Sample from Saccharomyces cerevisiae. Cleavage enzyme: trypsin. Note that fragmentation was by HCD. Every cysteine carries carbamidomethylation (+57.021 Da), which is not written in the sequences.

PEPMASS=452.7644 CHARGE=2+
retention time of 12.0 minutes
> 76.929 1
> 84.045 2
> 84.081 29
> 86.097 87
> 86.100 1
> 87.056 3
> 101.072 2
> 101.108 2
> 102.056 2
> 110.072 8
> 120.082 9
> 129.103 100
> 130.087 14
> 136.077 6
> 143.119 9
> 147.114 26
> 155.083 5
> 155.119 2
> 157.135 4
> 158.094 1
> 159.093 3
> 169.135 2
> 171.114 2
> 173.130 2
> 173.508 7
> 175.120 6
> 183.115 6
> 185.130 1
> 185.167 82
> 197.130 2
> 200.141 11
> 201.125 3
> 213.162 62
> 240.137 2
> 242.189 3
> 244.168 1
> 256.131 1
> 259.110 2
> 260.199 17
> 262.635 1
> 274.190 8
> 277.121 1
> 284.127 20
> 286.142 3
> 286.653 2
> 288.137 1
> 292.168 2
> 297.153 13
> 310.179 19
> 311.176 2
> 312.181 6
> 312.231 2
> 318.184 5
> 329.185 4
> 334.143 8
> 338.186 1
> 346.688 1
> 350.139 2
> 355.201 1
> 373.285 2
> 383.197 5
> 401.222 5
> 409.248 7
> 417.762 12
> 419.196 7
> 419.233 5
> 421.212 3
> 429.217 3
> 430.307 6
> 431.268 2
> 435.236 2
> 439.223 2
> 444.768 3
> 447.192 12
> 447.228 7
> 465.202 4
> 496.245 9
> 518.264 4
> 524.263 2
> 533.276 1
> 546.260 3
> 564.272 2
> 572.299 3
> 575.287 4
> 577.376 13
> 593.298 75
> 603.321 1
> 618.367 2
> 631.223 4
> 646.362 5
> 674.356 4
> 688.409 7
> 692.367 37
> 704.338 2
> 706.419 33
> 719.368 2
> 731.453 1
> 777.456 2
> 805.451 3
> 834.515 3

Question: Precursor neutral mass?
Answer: First m/z − 1.00728, then × 2: 903.514 Da.

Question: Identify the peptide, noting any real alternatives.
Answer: VIVPGEYK
Estimated confidence: confident

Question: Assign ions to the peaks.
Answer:
y(1) +K	147.114
y(2) +Y	310.179
y(3) +E	439.223
y(4) +G	496.245
y(5) +P	593.298
y(5)^2	297.153
y(6) +V	692.367
y(6)^2	346.688
y(7) +I	805.451
b(2) +VI	213.162
b(3) +V	312.231
y(1)-H2O	129.103
y(1)-NH3	130.087
y(2)-H2O	292.168
y(3)-H2O	421.212
y(5)-H2O	575.287
y(6)-H2O	674.356
a(2)	185.167
internal-PG	155.083
internal-VP-CO	169.135
internal-VP	197.130
internal-PGE	284.127
internal-GEY	350.139
internal-VPGE	383.197
internal-PGEY	447.192
imm E-H2O	84.045
imm K-NH3	84.081
imm L/I	86.097
imm K	101.108
imm E	102.056
imm Y	136.077

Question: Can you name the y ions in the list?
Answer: y1, y2, y3, y4, y5, y6 and y7.

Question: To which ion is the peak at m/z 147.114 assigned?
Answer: Identity of m/z 147.114: y(1) - the last residue (K), charge 1+.

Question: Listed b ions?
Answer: b2 and b3.

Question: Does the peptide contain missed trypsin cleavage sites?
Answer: No missed sites.